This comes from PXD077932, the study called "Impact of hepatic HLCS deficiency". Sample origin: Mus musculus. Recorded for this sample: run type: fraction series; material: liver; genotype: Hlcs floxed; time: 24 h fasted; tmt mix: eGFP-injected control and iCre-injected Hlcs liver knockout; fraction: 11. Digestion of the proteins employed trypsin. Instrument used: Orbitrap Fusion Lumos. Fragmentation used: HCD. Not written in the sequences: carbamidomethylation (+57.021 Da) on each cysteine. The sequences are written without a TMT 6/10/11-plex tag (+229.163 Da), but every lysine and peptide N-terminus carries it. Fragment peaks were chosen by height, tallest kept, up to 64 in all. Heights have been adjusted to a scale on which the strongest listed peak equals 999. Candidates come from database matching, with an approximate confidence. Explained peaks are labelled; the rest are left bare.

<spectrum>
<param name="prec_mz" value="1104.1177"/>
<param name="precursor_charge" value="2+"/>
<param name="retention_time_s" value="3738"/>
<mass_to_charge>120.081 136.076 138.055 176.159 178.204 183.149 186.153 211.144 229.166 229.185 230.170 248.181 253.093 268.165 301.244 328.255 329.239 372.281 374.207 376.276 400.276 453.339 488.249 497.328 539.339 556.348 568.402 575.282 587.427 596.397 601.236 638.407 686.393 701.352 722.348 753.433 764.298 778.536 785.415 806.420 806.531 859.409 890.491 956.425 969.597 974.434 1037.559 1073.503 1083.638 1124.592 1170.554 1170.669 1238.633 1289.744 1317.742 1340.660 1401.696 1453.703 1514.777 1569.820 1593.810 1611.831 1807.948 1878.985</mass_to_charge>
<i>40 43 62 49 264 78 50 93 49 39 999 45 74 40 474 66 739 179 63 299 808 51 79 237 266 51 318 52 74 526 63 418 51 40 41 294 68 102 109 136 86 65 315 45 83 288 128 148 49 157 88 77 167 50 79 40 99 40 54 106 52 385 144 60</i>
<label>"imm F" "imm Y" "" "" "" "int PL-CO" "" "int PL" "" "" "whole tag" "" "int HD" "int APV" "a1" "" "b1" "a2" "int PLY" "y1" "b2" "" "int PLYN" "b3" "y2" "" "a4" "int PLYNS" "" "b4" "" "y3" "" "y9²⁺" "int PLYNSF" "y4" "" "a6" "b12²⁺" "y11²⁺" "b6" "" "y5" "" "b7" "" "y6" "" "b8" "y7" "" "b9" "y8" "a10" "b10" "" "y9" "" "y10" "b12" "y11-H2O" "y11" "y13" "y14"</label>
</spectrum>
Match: VAPVPLYNSFHDVYK, confident
Calculated monoisotopic mass: 2206.2192 Da; Bond coverage: 14 of 14; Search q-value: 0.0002; Precursor neutral mass: 2206.221 Da; Order not fixed by the main ion series: none